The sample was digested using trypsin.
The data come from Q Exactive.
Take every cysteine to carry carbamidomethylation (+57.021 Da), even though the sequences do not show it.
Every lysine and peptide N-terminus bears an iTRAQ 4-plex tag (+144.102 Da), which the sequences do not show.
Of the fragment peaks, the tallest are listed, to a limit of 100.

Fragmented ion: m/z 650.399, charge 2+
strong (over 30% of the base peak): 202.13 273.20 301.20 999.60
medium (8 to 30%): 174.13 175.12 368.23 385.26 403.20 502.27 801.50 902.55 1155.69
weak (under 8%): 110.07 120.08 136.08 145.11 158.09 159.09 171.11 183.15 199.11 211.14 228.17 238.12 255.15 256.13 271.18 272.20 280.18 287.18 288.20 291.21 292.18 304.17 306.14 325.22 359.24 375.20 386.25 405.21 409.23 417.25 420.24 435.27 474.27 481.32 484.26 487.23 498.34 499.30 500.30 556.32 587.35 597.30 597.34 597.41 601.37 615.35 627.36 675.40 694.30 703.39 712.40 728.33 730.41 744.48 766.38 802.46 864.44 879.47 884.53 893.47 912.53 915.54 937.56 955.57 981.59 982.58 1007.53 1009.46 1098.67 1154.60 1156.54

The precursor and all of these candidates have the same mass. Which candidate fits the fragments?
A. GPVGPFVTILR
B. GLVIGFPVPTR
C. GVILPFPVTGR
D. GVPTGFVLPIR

Option D, GVPTGFVLPIR.

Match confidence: confident, 99%
Labelled peaks:
y1	175.12
y2	288.20
y3	385.26
y4	498.34
y5	597.41
y6	744.48
y7	801.50
y8	902.55
y9	999.60
y9++	500.30
y10	1098.67
b1	202.13
b2	301.20
b4	499.30
b5	556.32
b6	703.39
b7	802.46
b8	915.54
y1-NH3	158.09
y2-NH3	271.18
y3-NH3	368.23
y4-NH3	481.32
y8-H2O	884.53
y9-H2O	981.59
y9-NH3	982.58
a1	174.13
a2	273.20
a6	675.40
int. PT-CO	171.11
int. LP-CO	183.15
int. PT	199.11
int. LP	211.14
int. PTG-H2O	238.12
int. PTG	256.13
int. GFV	304.17
int. TGF	306.14
int. PTGF	403.20
int. TGFV	405.21
int. GFVL	417.25
int. PTGFV	502.27
int. PTGFVL	615.35
imm(F)	120.08
cleaved tag	145.11